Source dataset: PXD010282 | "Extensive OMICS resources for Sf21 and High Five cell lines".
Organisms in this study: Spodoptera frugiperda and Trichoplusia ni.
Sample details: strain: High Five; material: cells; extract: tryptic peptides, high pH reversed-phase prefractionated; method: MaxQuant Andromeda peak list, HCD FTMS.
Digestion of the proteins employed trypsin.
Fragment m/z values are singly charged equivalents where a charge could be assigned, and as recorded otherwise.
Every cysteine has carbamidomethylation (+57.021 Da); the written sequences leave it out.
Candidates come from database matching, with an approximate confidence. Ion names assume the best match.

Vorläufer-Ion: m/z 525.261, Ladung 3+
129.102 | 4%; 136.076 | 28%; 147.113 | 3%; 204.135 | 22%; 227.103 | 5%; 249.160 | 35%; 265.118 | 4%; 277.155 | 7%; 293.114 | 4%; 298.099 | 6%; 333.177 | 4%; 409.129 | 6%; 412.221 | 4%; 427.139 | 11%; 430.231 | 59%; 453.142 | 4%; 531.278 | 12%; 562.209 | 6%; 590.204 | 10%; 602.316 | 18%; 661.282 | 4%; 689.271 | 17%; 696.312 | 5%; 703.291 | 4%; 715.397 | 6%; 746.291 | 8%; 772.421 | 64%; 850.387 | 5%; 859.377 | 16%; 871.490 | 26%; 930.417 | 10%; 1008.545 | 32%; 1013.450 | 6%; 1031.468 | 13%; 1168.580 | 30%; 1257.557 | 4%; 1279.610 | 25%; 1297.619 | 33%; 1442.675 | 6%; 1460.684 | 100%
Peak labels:
  147.11 y1
  204.14 y2
  333.18 y3
  430.23 y4
  531.28 y5
  602.32 y6
  715.40 y7
  772.42 y8
  871.49 y9
  1008.55 y10
  1168.58 y11
  1297.62 y12
  1460.68 y13
  277.16 b2
  703.29 b5
  859.38 b7
  129.10 y1-H2O
  412.22 y4-H2O
  1279.61 y12-H2O
  1442.68 y13-H2O
  249.16 a2
  227.10 int(PE)
  265.12 int(YE-CO)
  293.11 int(YE)
  298.10 int(CH)
  409.13 int(ECH-H2O)
  427.14 int(ECH)
  453.14 int(YEC)
  590.20 int(YECH)
  136.08 imm(Y)
Suggested sequence: IYECHVGIATPEGK
Match confidence: 0.99
Calculated mass: 1572.7606 Da | Explained intensity: 88% | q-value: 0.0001